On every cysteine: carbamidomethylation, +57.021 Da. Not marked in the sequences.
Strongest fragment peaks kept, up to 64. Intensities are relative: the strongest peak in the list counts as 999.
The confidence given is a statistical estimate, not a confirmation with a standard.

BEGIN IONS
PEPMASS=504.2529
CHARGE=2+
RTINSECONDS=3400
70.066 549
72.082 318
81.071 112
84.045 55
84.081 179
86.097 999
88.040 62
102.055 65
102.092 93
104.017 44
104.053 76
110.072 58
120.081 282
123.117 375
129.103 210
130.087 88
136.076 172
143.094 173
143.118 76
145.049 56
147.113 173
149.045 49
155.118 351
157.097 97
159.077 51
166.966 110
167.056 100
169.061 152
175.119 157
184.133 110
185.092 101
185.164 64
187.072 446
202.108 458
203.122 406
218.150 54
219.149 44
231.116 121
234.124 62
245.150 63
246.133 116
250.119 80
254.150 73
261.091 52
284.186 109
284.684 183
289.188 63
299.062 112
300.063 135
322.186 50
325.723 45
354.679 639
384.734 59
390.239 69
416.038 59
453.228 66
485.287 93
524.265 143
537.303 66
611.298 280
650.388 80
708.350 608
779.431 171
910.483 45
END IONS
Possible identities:
1. EGLPSAMFR: very strong, 99%
Precursor mass error: +0.6 ppm; Share of listed intensity explained: 45%; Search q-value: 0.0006; Organism: Ectocarpus siliculosus; Order not fixed by the main ion series: E1-G2
Fragment matches: 175.119: y1 | 322.186: y2 | 453.228: y3 | 524.265: y4 | 611.298: y5 | 708.350: y6 | 354.679: y6(2+) | 187.072: b2 | 169.061: b2-H2O | 102.055: a1 | 159.077: a2 | 157.097: internal PS-CO | 185.092: internal PS | 70.066: immonium P | 84.045: immonium E-H2O | 86.097: immonium L/I | 104.053: immonium M | 120.081: immonium F

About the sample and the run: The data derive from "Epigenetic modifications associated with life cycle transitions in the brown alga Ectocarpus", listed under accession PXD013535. Species sampled: Ectocarpus siliculosus. Experimental condition: strain: Ec32; material: histones from isolated nuclei; extract: acid-extracted histones, SDS-PAGE gel band, protease digest. Proteins were cut into peptides with trypsin. Recorded with HCD fragmentation (instrument: Q Exactive HF-X).